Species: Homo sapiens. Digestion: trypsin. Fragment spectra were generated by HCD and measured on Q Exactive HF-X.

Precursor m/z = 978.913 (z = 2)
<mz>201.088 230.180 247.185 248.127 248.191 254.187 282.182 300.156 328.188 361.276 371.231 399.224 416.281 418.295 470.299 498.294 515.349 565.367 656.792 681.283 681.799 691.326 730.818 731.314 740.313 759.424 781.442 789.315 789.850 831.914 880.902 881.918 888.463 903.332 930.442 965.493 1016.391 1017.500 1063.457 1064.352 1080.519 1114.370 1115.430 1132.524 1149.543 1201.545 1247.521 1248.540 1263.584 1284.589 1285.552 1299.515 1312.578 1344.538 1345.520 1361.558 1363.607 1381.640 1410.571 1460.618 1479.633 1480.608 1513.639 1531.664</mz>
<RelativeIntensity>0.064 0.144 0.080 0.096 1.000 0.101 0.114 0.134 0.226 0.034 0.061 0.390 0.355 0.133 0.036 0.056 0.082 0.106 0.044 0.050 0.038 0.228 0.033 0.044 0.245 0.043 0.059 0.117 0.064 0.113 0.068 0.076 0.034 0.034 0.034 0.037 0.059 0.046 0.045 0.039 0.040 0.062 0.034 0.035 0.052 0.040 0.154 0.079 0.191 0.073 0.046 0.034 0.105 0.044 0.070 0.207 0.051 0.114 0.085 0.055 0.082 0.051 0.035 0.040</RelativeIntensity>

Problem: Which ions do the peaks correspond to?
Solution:
201.09  int(EA)
230.18  y(2)-H2O
248.19  y(2)
300.16  int(VEA)
328.19  b(3)
361.28  y(3)
371.23  a(4)
399.22  b(4)
418.30  y(4)
470.30  a(5)
498.29  b(5)
565.37  y(5)
681.28  y(12)-H3PO4++
730.82  y(13)-H3PO4++
731.31  y(13)-H3PO4++ M+1
781.44  y(7)
965.49  y(9)-H3PO4
1080.52  y(10)-H3PO4
1247.52  y(11)-H3PO4
1361.56  y(12)-H3PO4
1460.62  y(13)-H3PO4
1531.66  y(14)-H3PO4

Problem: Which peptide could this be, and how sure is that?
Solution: VVEAVNS(ph)DS(ph)DSEFGIPK(+4)
Estimated probability: 95%
Runners-up: VVEAVNS(ph)DSDS(ph)EFGIPK(+4) [5%]
The fragments leave the site open.

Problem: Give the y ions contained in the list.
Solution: y2, y3, y4, y5 and y7.